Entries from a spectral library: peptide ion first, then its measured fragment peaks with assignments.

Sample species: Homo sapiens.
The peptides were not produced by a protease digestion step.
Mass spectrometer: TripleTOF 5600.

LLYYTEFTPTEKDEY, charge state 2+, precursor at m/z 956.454
129.101:21%
136.079:100%
199.176:28%
199.183:46% a2
219.136:15%
226.112:15%
226.119:19%
227.171:38%
227.177:34% b2
227.184:30%
231.107:17%
240.134:31%
240.143:20%
247.112:15%
299.133:23%
299.143:46%
310.135:14%
319.112:32%
328.155:17%
345.214:14%
378.173:17%
390.232:22% b3
390.252:17%
407.178:18%
410.162:17%
428.195:15%
456.241:32%
536.220:17%
541.226:17%
553.262:23%
553.272:17%
554.248:14% y4
554.265:24%
571.262:15%
571.277:29%
637.233:17%
653.263:21%
700.302:21%
765.366:17%
794.321:17%
801.366:22%
801.374:14%
863.366:16% y7-H2O
881.368:57%
881.380:42%
881.390:34% y7
881.402:67%
881.413:30%
881.432:23%
982.431:16%
982.441:29% y8
982.452:21%
1041.495:25%
1129.494:15% y9
1258.545:16% y10
1341.565:20% y11-H2O
1359.572:18%
1359.589:31%
1359.599:23% y11
1359.612:18%
1497.731:18%
1911.958:55%
1962.935:24%
2377.211:16%
How sure: 99%

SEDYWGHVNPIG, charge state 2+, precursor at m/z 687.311
110.071:14% imm H
126.056:10%
136.076:26% imm Y
183.147:30%
189.085:44% a2
189.101:9%
195.092:10%
211.145:14%
217.078:25%
217.085:19% b2
286.169:19%
286.179:44% y3
294.152:13%
317.179:10%
332.097:11%
332.108:48% b3
332.127:20%
351.181:12% internal HVN
381.177:15%
408.206:22% internal GHVN
433.159:13%
480.247:13%
593.257:20% b10^2
593.264:24%
594.277:11%
594.284:9%
649.801:11% b11^2
659.240:9%
693.380:13% y7
757.338:10%
757.362:10%
847.320:10%
847.341:10% a7
872.350:14%
872.362:10%
872.382:14%
872.390:19%
875.321:16%
875.334:12% b7
939.459:13%
974.382:13%
974.417:17% b8
974.427:14%
1060.452:12% a9
1070.431:14% b9-H2O
1071.391:10%
1088.371:11%
1088.403:30%
1088.427:74%
1088.455:100% b9
1088.469:86%
1088.488:43%
1088.498:27%
1088.509:16%
1142.614:9%
1149.578:10%
1157.542:27% y10
1167.571:19%
1167.598:11%
1185.493:14% b10
1185.549:11%
1270.548:10%
1270.587:21%
1270.643:17%
How sure: 99%